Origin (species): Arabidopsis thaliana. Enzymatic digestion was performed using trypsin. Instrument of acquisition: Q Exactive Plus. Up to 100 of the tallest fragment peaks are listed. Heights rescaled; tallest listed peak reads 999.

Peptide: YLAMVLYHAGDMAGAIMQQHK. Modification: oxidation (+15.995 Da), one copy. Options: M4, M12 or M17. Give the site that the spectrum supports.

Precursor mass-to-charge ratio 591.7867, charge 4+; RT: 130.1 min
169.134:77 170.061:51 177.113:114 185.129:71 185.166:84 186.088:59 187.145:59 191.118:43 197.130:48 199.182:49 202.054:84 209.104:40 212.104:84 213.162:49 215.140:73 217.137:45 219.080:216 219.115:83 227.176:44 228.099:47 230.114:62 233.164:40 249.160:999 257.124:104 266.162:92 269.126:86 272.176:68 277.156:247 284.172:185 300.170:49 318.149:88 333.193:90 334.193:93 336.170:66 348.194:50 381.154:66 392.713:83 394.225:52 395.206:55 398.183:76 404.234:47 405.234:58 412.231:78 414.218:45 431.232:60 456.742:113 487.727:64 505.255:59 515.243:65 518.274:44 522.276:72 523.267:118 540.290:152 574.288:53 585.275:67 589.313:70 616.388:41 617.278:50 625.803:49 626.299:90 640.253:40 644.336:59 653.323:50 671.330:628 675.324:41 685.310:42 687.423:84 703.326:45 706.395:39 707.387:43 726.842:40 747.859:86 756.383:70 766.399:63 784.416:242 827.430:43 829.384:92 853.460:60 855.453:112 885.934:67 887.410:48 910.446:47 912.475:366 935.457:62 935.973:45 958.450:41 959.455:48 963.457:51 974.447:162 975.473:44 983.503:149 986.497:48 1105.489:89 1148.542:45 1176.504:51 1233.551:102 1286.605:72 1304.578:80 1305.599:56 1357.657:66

Site = M4; peptide = YLAM(ox)VLYHAGDMAGAIMQQHK. The evidence from y14^2 at 747.859, y15^2 at 829.384 and y12 at 1286.605 fits M4 and not M12. A modification at M4 accounts for y5 at 671.330, y6 at 784.416 and y8 at 912.475, whereas one at M17 does not.

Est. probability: 99%
Interpreted peaks:
y2	284.172
y3	412.231
y4	540.290
y5	671.330
y5^2	336.170
y6	784.416
y6^2	392.713
y7	855.453
y8	912.475
y8^2	456.742
y9	983.503
y12	1286.605
y13	1357.657
y14^2	747.859
y15^2	829.384
y16^2	885.934
y17^2	935.457
b2	277.156
b3	348.194
b6	707.387
b11^2	625.803
b13^2	726.842
y2-H2O	266.162
y3-NH3	395.206
y4-NH3	523.267
b4-CH4SO	431.232
a2	249.160
LA internal	185.129
VL-CO internal	185.166
HA internal	209.104
VL internal	213.162
AM(ox) internal	219.080
QQ internal	257.124
AM(ox)V internal	318.149
HAGD internal	381.154
LYH internal	414.218